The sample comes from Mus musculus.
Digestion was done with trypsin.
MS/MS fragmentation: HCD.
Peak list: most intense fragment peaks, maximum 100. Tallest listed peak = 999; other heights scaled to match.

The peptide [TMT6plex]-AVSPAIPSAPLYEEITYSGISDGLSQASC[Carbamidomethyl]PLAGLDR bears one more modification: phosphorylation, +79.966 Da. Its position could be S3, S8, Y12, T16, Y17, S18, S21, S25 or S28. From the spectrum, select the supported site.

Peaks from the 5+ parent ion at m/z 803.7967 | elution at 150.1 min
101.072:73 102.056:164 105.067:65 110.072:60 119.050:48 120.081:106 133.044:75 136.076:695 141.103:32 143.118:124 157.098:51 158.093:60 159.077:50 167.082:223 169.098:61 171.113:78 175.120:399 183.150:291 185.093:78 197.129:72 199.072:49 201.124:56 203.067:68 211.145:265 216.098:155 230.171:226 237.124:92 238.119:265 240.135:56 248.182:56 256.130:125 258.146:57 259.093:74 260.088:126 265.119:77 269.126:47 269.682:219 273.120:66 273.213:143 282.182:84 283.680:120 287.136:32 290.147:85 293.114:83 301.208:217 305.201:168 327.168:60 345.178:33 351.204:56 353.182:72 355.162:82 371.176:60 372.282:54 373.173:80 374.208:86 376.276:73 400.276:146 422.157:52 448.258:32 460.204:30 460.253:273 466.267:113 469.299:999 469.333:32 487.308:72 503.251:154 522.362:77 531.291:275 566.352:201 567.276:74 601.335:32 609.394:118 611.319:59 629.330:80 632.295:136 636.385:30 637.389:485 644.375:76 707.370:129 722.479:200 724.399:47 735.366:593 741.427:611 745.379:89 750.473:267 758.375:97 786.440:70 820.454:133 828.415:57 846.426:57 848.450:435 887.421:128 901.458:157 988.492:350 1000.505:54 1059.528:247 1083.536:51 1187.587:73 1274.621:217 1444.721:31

Site = S3; peptide = [TMT6plex]-AVS[Phospho]PAIPSAPLYEEITYSGISDGLSQASC[Carbamidomethyl]PLAGLDR. S3 accounts for b3 at 567.276, b5 at 735.366 and b6 at 848.450, which S8 cannot do. Compatible with b3 at 567.276, b5 at 735.366 and b6 at 848.450: S3. Not compatible: Y12. What is seen for b3 at 567.276, b5 at 735.366 and b6 at 848.450 fits S3 and does not fit T16.

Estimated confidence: 99%
Ions assigned:
mz,ion
101.072,imm(Q)
102.056,imm(E)
133.044,imm(C(cam))
136.076,imm(Y)
141.103,int. PA-CO
143.118,int. GI-CO
157.098,int. PS-CO
158.093,y1-NH3
159.077,int. SA
167.082,int. PS-H2O
169.098,int. PA
171.113,int. GI
175.120,y1
183.150,int. IP-CO
185.093,int. PS
201.124,int. IS
203.067,int. SD
211.145,int. IP
216.098,int. SQ
230.171,cleaved tag
237.124,int. TY-CO
238.119,int. PSA-H2O
240.135,int. SGI-H2O
256.130,int. PSA
258.146,int. SGI
259.093,int. EE
260.088,int. SDG
265.119,int. TY
269.126,int. SQA-H2O
273.120,y2-NH3
273.213,a1
282.182,int. PAI
287.136,int. SQA
290.147,y2
293.114,int. YE
301.208,b1
345.178,int. SGIS
353.182,int. PSAP
371.176,int. C[Carbamidomethyl]PL
372.282,a2
373.173,int. GISD
374.208,int. PLY
400.276,b2
422.157,int. YEE
460.253,y4
466.267,int. PAIPS
469.299,b3-H3PO4
503.251,int. PLYE
531.291,y5
566.352,b4-H3PO4
567.276,b3
629.330,int. PSAPLY
632.295,int. PLYEE
637.389,b5-H3PO4
644.375,y6
707.370,a5
724.399,y7-NH3
735.366,b5
741.427,y7
745.379,int. PLYEEI
750.473,b6-H3PO4
820.454,a6
848.450,b6
901.458,y8
988.492,y9
1059.528,y10
1187.587,y11
1274.621,y12
1444.721,y14